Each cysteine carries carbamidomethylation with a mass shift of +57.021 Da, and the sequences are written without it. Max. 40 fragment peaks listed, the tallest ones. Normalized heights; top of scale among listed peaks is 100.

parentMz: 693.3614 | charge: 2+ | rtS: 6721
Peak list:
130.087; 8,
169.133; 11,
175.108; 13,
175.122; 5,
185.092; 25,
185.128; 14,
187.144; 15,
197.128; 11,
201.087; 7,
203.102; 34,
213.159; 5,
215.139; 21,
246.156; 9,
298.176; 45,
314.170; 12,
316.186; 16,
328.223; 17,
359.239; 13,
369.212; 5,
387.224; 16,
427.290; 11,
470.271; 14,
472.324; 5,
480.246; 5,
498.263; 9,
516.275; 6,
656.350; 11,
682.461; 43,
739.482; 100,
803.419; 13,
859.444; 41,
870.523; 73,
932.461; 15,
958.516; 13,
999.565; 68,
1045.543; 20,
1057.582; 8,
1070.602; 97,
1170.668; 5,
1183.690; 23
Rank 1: GSPVLEFWPTPR
Certainty: very likely
Modifications: none | Formula: C66H96N16O17 | Explained intensity: 8% | Bond coverage: 5 of 11 | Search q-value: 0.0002 | Order taken from the database: G1-V4, P9-R12
Peak assignments: 470.271 y4, 656.350 y5, 803.419 y6, 932.461 y7, 1045.543 y8
Another precursor seems to contribute: TTIAEMGPLLLAR (2+, m/z 693.40): 203.102 b2, 246.156 y2, 316.186 b3, 359.239 y3, 387.224 b4, 472.324 y4, 682.461 y6, 739.482 y7, 870.523 y8, 999.565 y9, 1070.602 y10, 1183.690 y11

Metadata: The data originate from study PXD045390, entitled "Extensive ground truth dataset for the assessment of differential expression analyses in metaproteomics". FASP (pure cultures, matrix 1) or S-Trap (matrices 2, 3) lysis and tryptic digestion, C18 desalting; peptides mixed at defined ratios; 1 µg on 75 cm C18 nanoLC, 140 min gradient, Orbitrap Exploris 480 DDA top15. Proteins were proteolysed with trypsin. Measured on Orbitrap Exploris 480 (HCD).